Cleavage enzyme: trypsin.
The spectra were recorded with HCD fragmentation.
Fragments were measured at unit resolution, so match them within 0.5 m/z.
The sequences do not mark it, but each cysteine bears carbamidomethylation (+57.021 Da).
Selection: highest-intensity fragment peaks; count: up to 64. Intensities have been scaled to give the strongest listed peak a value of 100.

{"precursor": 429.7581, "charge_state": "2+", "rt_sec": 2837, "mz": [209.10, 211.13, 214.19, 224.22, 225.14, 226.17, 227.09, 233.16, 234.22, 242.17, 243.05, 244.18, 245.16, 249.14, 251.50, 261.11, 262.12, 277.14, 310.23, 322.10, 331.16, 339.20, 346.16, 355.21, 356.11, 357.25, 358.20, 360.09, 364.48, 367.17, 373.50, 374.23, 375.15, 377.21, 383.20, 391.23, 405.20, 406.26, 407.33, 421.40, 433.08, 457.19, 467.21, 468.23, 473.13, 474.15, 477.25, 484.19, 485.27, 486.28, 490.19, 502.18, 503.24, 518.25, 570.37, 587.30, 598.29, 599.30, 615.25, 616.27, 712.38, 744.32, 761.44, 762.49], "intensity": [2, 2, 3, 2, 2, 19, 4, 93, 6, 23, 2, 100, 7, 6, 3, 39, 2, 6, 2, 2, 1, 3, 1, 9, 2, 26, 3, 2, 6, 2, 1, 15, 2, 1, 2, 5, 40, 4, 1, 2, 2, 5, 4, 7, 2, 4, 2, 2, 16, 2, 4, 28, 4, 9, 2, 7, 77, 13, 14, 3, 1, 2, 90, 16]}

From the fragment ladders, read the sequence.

Since the precursor at m/z 429.7581 has charge 2+, its neutral mass is 857.502 Da.

y series, C-terminal end first, starting from the mass of water plus a proton (19.018):
y2 244.18: +225.16 = possibly K/Q + P (order not shown)
y3 357.25: +113.07 = L/I
y4 485.27: +128.02 = K/Q
y5 598.29: +113.02 = L/I
y6 761.44: +163.15 = Y
Gap between the last y ion and the whole peptide (MH+): 97.07 = P

We read the b series from the N-terminus, starting from a proton (1.007):
b2 261.11: +260.10 = possibly E + M, or F + L/I, or L/I + M(+15.99), or P + Y (order not shown)
b3 374.23: +113.12 = L/I
b4 502.18: +127.95 = K/Q
b5 615.25: +113.07 = L/I
b6 712.38: +97.13 = P
Last b -> MH+ - H2O (whole peptide): 128.12 = K/Q

The matched peptide is PYLQLPK, calculated mass 857.501 Da. The ladders do not distinguish L from I or K from Q.

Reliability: 99%
Peak assignments:
y2+ 244.18
y3+ 357.25
y4+ 485.27
y5+ 598.29
y6+ 761.44
b2+ 261.11
b3+ 374.23
b4+ 502.18
b5+ 615.25
b6+ 712.38
y2-H2O+ 226.17
y3-H2O+ 339.20
y4-NH3+ 468.23
b4-H2O+ 484.19
a2+ 233.16
a5+ 587.30
y3+ isotope 358.20
b3+ isotope 375.15
y4+ isotope 486.28
b4+ isotope 503.24
y5+ isotope 599.30
b5+ isotope 616.27
y6+ isotope 762.49